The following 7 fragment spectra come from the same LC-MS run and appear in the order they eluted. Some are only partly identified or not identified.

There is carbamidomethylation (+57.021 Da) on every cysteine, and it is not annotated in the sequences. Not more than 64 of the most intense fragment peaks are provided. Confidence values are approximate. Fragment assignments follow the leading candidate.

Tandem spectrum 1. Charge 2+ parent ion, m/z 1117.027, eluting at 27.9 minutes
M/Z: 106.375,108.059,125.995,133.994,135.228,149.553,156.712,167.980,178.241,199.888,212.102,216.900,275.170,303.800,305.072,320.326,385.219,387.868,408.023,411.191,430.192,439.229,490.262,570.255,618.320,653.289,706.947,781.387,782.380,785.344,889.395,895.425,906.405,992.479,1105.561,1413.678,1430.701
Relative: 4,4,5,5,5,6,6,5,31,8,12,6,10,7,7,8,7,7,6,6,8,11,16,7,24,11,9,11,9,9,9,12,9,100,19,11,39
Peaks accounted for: no assignments
Likeliest peptide: no reliable match

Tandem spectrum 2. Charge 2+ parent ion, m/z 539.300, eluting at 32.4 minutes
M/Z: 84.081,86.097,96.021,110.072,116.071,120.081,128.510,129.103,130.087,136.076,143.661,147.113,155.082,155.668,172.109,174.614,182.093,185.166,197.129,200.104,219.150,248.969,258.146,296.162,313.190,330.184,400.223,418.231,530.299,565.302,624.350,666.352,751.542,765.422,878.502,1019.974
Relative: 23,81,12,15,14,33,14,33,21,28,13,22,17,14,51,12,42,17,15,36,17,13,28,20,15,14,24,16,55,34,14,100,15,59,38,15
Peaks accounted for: y1+ +K (147.113), y3+ +E(+14.02)Q (418.231), y4+ +F (565.302), y5+ +T (666.352), y6+ +V (765.422), y7+ +I (878.502), b2+ +QA (200.104), b3+ +I (313.190), y1-H2O+ (129.103), y1-NH3+ (130.087), y2-NH3+ (258.146), y3-H2O+ (400.223), b2-H2O+ (182.093), b3-NH3+ (296.162), a2+ (172.109), precursor-H2O++ (530.299), Imm-K-NH3 (84.081), Imm-L/I (86.097), Imm-F (120.081)
Likeliest peptide: QAIVTFE(+14.02)QK
Est. probability: 0.90

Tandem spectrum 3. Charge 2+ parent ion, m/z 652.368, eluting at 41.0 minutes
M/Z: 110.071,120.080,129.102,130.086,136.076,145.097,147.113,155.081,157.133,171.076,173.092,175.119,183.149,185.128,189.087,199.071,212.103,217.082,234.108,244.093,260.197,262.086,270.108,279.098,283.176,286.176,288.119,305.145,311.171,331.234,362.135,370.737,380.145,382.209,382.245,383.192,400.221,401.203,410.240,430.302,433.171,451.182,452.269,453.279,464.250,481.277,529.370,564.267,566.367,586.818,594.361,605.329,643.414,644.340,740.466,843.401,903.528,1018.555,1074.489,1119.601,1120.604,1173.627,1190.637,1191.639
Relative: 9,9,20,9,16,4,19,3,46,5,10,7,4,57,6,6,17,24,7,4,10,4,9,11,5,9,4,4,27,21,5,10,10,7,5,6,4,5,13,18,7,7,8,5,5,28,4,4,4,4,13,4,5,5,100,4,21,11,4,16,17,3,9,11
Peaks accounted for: no assignments
Likeliest peptide: not identified

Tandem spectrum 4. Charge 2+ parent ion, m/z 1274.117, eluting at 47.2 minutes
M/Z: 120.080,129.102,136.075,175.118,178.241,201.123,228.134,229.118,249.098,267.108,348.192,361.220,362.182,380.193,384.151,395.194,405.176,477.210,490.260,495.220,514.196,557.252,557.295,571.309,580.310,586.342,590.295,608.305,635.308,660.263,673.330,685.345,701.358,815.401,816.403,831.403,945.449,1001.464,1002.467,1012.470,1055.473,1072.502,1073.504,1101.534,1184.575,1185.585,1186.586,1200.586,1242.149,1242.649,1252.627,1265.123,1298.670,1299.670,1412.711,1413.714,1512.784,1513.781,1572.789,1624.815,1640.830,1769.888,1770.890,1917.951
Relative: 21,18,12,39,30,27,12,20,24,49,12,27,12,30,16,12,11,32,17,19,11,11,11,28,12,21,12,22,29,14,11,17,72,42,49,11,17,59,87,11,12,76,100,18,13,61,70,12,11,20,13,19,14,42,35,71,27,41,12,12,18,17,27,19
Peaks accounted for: y3+ +TM(+15.99)K (395.194), y5+ +PE(+14.02) (635.308), b2+ +EH (267.108), b3+ +I (380.193), b4+ +D (495.220), b5+ +L (608.305), b10+ (1101.534), b11+ +V (1200.586), b12+ +V (1299.670), y1-H2O+ (129.102), y5-CH4SO+ (571.309), y11-CH4SO+ (1184.575), b2-H2O+ (249.098), b3-H2O+ (362.182), b4-H2O+ (477.210), b5-H2O+ (590.295), b9-H2O+ (1012.470), a5+ (580.310), precursor-H2O++ (1265.123), Imm-Y (136.075)
Likeliest peptide: EHIDLTGTYAVVGEIAENPE(+14.02)TM(+15.99)K
Est. probability: 0.35

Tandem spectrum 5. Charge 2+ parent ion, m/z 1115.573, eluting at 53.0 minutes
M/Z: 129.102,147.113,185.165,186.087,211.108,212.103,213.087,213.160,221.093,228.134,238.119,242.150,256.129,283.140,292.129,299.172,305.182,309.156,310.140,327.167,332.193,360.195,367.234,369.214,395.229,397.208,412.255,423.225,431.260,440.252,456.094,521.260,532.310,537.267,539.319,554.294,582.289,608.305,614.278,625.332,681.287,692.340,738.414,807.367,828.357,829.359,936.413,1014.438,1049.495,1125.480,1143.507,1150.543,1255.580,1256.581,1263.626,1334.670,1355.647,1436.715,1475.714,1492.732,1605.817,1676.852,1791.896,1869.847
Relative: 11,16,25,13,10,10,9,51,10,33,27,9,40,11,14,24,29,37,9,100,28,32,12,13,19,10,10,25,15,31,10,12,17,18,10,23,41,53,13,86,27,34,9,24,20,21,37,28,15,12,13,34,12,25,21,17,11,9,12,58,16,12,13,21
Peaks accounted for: y1+ +K (147.113), y3+ +NA (332.193), y4+ +V (431.260), y5+ +T (532.310), y6+ +C (692.340), y7+ +D (807.367), y8+ +E (936.413), y9+ +I (1049.495), y10+ +T (1150.543), y11+ +L (1263.626), y12+ +A (1334.670), y14+ +GT (1492.732), y15+ +I (1605.817), y16+ +A (1676.852), b2+ +(+26.02)-QT (256.129), b3+ +A (327.167), b4+ +I (440.252), b5+ +N (554.294), b6+ +A (625.332), b7+ +I (738.414), y1-H2O+ (129.102), y14-NH3+ (1475.714), b2-H2O+ (238.119), b3-H2O+ (309.156), b3-NH3+ (310.140), b4-NH3+ (423.225), b5-NH3+ (537.267), b6-NH3+ (608.305), a2+ (228.134), a3+ (299.172), a4+ (412.255), internal NA (186.087), internal AIG (242.150)
Likeliest peptide: (+26.02)-QTAINAIGTALTIEDCTVNAK
Est. probability: 0.85

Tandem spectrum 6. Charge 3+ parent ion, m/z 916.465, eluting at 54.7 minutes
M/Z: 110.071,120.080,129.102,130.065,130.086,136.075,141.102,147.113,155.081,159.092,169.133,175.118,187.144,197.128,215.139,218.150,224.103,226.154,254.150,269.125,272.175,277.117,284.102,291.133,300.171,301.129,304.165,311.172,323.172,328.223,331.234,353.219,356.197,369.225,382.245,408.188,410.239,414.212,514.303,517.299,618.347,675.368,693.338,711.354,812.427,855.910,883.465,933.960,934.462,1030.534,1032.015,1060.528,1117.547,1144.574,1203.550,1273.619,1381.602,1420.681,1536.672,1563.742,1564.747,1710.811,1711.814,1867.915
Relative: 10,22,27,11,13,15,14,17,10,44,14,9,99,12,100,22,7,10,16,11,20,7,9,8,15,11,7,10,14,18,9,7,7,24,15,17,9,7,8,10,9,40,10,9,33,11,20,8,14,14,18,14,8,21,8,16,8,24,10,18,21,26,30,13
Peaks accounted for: y1+ +K (147.113), y2+ +A (218.150), y3+ +I (331.234), y5+ +GE (517.299), y6+ +T (618.347), y7+ +G (675.368), y8+ +H (812.427), y9+ +A (883.465), y10+ +F (1030.534), y11+ +N (1144.574), y12+ +E (1273.619), y13+ +F (1420.681), y14+ +E(+14.02) (1563.742), y15+ +F (1710.811), y15++ (855.910), y17++ +GV (933.960), y19++ +PV (1032.015), y20++ +G (1060.528), y21++ +N (1117.547), b2+ +TI (215.139), b3+ +L (328.223), b4+ +W (514.303), y1-H2O+ (129.102), y1-NH3+ (130.086), b2-H2O+ (197.128), a2+ (187.144), internal GP (155.081), internal GPV (254.150), internal NGP (269.125), internal LW-CO (272.175), internal FE (277.117), internal FE(+14.02) (291.133), internal LW (300.171), internal WN (301.129), internal GVF (304.165), internal GPVG (311.172), internal PVGV (353.219), internal LWN (414.212), Imm-H (110.071), Imm-F (120.080), Imm-W (159.092), y17++ M+1 (934.462), y14+ M+1 (1564.747), y15+ M+1 (1711.814)
Likeliest peptide: TILWNGPVGVFE(+14.02)FENFAHGTGEIAK
Est. probability: 0.90

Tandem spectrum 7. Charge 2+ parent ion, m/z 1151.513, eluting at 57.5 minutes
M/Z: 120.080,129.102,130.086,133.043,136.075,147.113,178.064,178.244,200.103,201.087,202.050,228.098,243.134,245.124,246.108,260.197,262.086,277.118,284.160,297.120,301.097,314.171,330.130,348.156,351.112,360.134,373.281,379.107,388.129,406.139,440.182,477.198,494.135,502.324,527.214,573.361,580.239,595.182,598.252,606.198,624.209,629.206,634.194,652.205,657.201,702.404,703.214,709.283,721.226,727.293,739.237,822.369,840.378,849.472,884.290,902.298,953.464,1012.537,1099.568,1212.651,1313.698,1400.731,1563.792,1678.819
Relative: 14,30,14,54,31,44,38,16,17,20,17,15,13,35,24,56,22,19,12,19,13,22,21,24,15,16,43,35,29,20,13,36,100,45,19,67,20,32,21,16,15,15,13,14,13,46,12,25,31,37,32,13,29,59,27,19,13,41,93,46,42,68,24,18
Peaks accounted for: y1+ +K (147.113), y2+ +L (260.197), y3+ +I (373.281), y4+ +E (502.324), y5+ +A (573.361), y6+ +E (702.404), y7+ +F (849.472), y8+ +Y (1012.537), y9+ +S (1099.568), y10+ +L (1212.651), y11+ +T (1313.698), y12+ +S (1400.731), y13+ +Y (1563.792), y14+ +D (1678.819), b3+ +SGT (246.108), b4+ +C (406.139), b5+ +W(+31.99) (624.209), b6+ +D (739.237), b7+ +Y (902.298), y1-H2O+ (129.102), y1-NH3+ (130.086), b3-H2O+ (228.098), b4-H2O+ (388.129), b5-H2O+ (606.198), b6-H2O+ (721.226), b7-H2O+ (884.290), internal EA (201.087), internal EI (243.134), internal TC (262.086), internal FE (277.118), internal AEI (314.171), internal EAE (330.130), internal FEA (348.156), internal CW(+31.99)-CO (351.112), internal CW(+31.99) (379.107), internal YFE (440.182), internal FEAE (477.198), internal CW(+31.99)D (494.135), internal SYFE (527.214), internal TCW(+31.99)D (595.182), internal CW(+31.99)DY (657.201), Imm-F (120.080), Imm-C(cam) (133.043), Imm-Y (136.075)
Likeliest peptide: SGTCW(+31.99)DYSTLSYFEAEILK
Est. probability: 0.90

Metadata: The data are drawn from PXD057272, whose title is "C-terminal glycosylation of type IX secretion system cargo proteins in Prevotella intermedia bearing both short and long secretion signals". Sample organism: Prevotella intermedia ATCC 25611 = DSM 20706. Conditions of this sample: strain: ATCC 25611; medium: brain-heart infusion and tryptic soy broth with hemin, vitamin K and cysteine; time: 24 h growth. Digestion of the proteins employed trypsin. Spectrometer: Orbitrap Fusion Lumos.